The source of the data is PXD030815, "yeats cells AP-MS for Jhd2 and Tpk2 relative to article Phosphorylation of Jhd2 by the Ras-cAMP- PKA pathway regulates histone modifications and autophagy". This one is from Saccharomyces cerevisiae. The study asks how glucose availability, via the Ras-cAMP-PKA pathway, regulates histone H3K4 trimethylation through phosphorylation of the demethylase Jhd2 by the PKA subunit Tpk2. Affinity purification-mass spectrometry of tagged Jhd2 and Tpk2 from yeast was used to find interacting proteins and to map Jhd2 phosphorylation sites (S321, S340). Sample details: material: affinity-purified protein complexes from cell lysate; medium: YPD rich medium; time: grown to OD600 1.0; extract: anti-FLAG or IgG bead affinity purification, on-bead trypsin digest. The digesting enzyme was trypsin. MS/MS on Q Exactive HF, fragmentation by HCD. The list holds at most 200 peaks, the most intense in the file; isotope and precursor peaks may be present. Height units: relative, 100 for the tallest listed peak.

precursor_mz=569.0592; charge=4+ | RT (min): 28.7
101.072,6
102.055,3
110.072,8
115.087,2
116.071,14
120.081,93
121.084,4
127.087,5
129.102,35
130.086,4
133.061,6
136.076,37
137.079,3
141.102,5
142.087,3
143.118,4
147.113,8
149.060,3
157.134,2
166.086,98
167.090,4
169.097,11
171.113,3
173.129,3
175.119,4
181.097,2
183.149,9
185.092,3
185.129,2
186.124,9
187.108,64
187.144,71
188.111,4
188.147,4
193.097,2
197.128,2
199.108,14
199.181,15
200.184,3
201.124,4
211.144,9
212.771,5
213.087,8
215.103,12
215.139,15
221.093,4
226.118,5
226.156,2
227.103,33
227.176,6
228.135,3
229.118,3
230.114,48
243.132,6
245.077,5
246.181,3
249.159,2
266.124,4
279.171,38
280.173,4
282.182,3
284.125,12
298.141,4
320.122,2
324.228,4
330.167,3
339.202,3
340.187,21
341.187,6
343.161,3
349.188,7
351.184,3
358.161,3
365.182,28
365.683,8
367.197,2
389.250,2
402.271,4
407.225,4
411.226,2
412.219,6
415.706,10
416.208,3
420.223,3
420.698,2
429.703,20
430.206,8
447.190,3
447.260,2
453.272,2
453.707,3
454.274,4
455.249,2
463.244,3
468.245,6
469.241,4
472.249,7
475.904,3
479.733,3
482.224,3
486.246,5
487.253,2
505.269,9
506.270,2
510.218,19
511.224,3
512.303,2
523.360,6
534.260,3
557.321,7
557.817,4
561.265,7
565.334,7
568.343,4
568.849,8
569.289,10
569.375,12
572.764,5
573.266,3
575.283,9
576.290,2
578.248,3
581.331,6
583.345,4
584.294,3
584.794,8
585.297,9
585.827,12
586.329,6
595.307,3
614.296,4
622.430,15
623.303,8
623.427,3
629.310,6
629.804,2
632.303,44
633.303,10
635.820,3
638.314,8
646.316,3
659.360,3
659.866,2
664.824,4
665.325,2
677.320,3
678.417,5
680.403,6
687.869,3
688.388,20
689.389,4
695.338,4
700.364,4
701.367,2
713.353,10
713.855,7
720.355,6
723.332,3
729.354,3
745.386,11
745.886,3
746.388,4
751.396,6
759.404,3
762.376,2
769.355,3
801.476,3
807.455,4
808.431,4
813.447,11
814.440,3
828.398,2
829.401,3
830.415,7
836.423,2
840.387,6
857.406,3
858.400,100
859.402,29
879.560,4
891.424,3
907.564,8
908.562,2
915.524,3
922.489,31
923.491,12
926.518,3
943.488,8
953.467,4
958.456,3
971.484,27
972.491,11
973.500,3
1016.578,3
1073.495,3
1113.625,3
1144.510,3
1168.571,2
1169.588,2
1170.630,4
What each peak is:
175.119,y1+
720.355,y6+
857.406,y7+
958.456,y8+
479.733,y8++
1073.495,y9+
1144.510,y10+
572.764,y10++
629.310,y11++
664.824,y12++
713.353,y13++
475.904,y13+++
584.294,y16+++
226.156,b2+
523.360,b5+
622.430,b6+
700.364,b20+++
840.387,y7-NH3+
420.698,y7-NH3++
769.355,y14-NH3++
102.055,immonium E
110.072,immonium H
573.266,y10++ isotope
665.325,y12++ isotope
713.855,y13++ isotope
Suggested sequence: KPILAVPEPALADTHSEEISR
Confidence: 0.90
Not ruled out: none close
Mods: none; Precursor error: +0.6 ppm; Explained intensity: 7%; Bond coverage: 12 of 20; Taxon: Saccharomyces cerevisiae; Residues whose order the peaks leave open: K1-P2, I3-A5, P7-E8, S16-S20